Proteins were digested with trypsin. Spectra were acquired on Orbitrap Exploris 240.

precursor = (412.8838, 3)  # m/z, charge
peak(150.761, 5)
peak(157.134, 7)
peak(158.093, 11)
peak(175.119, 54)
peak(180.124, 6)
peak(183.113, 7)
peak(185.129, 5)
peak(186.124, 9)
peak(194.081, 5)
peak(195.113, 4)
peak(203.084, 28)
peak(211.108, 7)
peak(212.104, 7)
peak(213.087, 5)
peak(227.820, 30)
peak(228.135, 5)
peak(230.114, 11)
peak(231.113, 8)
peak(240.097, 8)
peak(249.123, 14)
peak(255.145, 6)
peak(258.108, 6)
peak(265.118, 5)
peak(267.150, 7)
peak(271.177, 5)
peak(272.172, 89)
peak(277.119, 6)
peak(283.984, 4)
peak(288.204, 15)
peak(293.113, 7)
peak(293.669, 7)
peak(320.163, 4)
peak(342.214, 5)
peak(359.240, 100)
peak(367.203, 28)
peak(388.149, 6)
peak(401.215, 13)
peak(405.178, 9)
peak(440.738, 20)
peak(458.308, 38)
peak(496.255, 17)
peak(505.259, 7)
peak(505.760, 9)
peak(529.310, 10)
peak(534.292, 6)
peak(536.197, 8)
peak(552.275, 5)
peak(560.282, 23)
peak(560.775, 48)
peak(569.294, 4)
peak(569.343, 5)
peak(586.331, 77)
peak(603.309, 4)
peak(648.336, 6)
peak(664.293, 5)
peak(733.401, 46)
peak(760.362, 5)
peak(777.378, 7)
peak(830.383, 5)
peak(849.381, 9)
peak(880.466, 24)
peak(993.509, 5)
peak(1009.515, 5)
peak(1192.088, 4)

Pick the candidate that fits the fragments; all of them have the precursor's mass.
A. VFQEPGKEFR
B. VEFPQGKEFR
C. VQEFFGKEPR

Answer: C
b and y ion matches: 4 for A, 2 for B and 14 for C.

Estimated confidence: firm, 99%
What each peak is: 158.093 (y1-NH3), 175.119 (y1), 186.124 (GK internal), 211.108 (b2-NH3), 228.135 (b2), 230.114 (QE-CO internal), 240.097 (QE-H2O internal), 249.123 (EF-CO internal), 255.145 (y2-NH3), 258.108 (QE internal), 272.172 (y2), 277.119 (EF internal), 293.669 (y5(2+)), 367.203 (y6(2+)), 401.215 (y3), 405.178 (QEF internal), 440.738 (y7(2+)), 496.255 (y8-H2O(2+)), 505.259 (y8(2+)), 529.310 (y4), 560.282 (y9-H2O(2+)), 560.775 (y9-NH3(2+)), 569.294 (y9(2+)), 586.331 (y5), 733.401 (y6), 880.466 (y7), 1009.515 (y8)